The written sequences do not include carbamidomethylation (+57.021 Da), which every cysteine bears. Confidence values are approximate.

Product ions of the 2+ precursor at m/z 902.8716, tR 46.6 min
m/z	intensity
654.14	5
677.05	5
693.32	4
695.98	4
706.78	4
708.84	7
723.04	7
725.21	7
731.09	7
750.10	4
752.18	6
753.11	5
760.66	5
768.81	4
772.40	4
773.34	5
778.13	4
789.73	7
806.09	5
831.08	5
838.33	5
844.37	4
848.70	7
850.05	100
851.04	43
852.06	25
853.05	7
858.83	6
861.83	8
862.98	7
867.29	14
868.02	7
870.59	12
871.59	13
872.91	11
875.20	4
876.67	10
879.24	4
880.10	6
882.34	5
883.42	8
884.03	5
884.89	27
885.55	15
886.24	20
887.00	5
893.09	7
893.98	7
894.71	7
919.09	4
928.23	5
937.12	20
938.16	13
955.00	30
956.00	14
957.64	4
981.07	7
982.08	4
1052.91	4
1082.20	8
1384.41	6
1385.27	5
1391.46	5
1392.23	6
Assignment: LFEDAM(+15.99)TMPGGM(+15.99)GEMR (prob. 50%); or LFEDAM(+15.99)TMPGGMGEM(+15.99)R (prob. 40%)
Observed mass: 1803.729 Da
Peaks accounted for (top candidate): 695.98: y6 | 723.04: b6 | 806.09: b7-H2O | 850.05: y8 | 851.04: y8 iso1 | 937.12: b8-H2O | 938.16: b8-H2O iso1 | 955.00: b8 | 956.00: b8 iso1 | 981.07: y9 | 982.08: y9 iso1 | 1082.20: y10

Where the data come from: Proteins were cut into peptides with trypsin. The fragmentation method was CID. Fragments were measured at unit resolution, so match them within 0.5 m/z.